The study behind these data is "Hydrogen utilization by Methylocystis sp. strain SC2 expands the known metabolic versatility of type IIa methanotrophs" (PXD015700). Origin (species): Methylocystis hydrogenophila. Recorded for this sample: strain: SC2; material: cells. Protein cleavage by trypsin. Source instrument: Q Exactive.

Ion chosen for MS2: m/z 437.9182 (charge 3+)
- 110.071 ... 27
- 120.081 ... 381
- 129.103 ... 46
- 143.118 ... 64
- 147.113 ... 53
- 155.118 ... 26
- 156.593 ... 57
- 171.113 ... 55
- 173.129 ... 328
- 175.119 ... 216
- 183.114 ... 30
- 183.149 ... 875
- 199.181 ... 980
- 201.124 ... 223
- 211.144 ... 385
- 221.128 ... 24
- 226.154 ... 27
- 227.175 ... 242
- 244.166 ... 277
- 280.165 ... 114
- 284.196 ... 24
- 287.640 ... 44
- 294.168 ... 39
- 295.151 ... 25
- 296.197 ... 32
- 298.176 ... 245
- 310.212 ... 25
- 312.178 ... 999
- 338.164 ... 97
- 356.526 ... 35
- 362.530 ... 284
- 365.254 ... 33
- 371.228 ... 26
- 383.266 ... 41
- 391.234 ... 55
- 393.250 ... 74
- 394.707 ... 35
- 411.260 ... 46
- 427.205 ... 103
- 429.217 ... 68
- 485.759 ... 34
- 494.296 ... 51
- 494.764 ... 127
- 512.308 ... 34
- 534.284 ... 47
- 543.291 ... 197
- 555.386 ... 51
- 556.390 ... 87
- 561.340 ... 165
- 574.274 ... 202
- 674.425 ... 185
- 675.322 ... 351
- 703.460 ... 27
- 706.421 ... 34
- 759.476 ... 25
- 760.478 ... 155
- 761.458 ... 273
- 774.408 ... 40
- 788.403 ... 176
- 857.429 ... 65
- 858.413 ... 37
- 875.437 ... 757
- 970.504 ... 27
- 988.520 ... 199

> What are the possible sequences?
ILPLSLTFDHR
Conf.: 0.85
Alternatives: IIPLSLTFDHR, probability 0.15
The sequence fits with Ile and with Leu.

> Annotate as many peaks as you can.
110.071 → imm. H
120.081 → imm. F
156.593 → y2++
175.119 → y1
183.149 → internal-LP-CO
199.181 → a2
211.144 → internal-LP
227.175 → b2
280.165 → internal-PLS-H2O
287.640 → y4++
294.168 → y2-H2O
295.151 → y2-NH3
298.176 → internal-PLS
312.178 → y2
338.164 → y5++
362.530 → y9+++
394.707 → y6++
411.260 → internal-LPLS
427.205 → y3
429.217 → y7-H2O++
485.759 → y8-H2O++
494.764 → y8++
512.308 → internal-PLSLT
534.284 → y9-H2O++
543.291 → y9++
574.274 → y4
675.322 → y5
788.403 → y6
857.429 → y7-H2O
858.413 → y7-NH3
875.437 → y7
970.504 → y8-H2O
988.520 → y8
Likely interfering peptide: LSLGLFPK, charge 2, m/z 437.77; its peaks: y1 147.113, b2 201.124, y2 244.166, b4 371.228, y3 391.234, y5 561.340, y6 674.425, y7 761.458